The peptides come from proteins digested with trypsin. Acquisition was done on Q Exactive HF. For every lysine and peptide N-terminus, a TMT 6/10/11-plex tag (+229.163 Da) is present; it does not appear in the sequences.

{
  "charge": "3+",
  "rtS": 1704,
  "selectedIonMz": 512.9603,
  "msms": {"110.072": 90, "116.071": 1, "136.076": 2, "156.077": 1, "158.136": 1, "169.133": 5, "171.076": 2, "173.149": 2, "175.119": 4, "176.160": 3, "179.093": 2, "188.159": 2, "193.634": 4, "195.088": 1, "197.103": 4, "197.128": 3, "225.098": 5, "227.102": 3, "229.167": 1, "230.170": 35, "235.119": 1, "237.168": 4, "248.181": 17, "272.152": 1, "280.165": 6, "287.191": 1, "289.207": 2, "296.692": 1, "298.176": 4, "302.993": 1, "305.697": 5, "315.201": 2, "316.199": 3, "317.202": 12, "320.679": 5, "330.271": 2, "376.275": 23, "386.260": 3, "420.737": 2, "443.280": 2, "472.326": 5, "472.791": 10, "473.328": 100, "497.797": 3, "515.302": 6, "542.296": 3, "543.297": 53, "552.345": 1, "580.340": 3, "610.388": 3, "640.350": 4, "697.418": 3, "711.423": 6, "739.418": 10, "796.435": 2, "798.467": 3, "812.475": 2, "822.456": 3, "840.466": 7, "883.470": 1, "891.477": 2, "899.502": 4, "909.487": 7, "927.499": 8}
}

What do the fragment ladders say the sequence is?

A precursor at m/z 512.9603 with charge 3+ means a neutral mass of 1535.859 Da.

With water plus a proton (19.018) as the starting point, the y ladder from the C-terminus reads:
y1 376.275: +357.257 = K(+229.16)
y2 473.328: +97.053 = P
y3 610.388: +137.060 = H
y4 697.418: +87.030 = S
y5 798.467: +101.049 = T
Delta (MH+ - last y): 738.40 = a gap that this step does not resolve

Take a proton (1.007) as the start and read the b series from the N-terminus:
b1 317.202: +316.195 = S with the terminal +229.16
b3 543.297: +226.095 = tentatively E + P, order unknown
b4 640.350: +97.053 = P
b5 739.418: +99.068 = V
b6 840.466: +101.048 = T
b7 927.499: +87.033 = S
From the final b ion to the whole peptide (MH+ minus water): 591.36 = a gap that this step does not resolve

Sequence with mass gaps: S[226.095]PVTSHPK.

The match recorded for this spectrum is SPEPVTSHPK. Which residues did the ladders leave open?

The gap of 226.095 is PE, calculated 226.095.
The peptide's calculated mass is 1535.871 Da.

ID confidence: 99%
Peak annotations: 110.072 [imm. H], 169.133 [internal PV-CO], 197.103 [internal SH-CO], 197.128 [internal PV], 225.098 [internal SH], 227.102 [internal PE], 230.170 [intact tag], 235.119 [internal HP], 237.168 [y2²⁺], 280.165 [internal PVT-H2O], 289.207 [a1], 298.176 [internal PVT], 305.697 [y3²⁺], 317.202 [b1], 376.275 [y1], 386.260 [a2], 473.328 [y2], 497.797 [y7²⁺], 515.302 [a3], 543.297 [b3], 610.388 [y3], 640.350 [b4], 697.418 [y4], 711.423 [a5], 739.418 [b5], 798.467 [y5], 812.475 [a6], 822.456 [b6-H2O], 840.466 [b6], 899.502 [a7], 909.487 [b7-H2O], 927.499 [b7]